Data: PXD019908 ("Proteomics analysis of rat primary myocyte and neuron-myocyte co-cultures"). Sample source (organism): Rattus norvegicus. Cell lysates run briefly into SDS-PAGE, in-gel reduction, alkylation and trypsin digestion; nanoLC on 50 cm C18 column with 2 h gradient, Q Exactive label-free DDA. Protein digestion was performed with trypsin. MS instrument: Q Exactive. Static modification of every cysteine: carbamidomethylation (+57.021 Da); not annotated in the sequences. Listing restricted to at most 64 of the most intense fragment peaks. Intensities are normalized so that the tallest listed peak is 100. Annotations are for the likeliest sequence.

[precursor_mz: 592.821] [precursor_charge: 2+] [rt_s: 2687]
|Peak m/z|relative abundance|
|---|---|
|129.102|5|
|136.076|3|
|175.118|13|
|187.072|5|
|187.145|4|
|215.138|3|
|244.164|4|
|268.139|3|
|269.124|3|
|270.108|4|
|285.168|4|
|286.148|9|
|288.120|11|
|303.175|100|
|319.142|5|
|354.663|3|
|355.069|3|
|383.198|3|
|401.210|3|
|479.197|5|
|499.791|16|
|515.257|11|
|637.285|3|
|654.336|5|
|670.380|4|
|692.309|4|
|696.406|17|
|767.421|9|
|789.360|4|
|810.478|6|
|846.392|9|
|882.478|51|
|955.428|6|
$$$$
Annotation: y(1) (175.118) | b(2) (187.072) | TL-28 internal (187.145) | TL internal (215.138) | b(3)-18 (270.108) | y(2)-18 (285.168) | y(2)-17 (286.148) | b(3) (288.120) | y(2) (303.175) | b(4)-18 (383.198) | b(4) (401.210) | y(8)^2 (499.791) | y(4) (515.257) | y(5)-17 (654.336) | b(6) (670.380) | y(6)-17 (767.421) | b(8) (882.478)
Suggested sequence: ADTLLRPDQR, probability 99%
PTMs: none
Chemical formula: C49H85N17O17
Matched intensity: 76%
Neutral mass: 1183.627 Da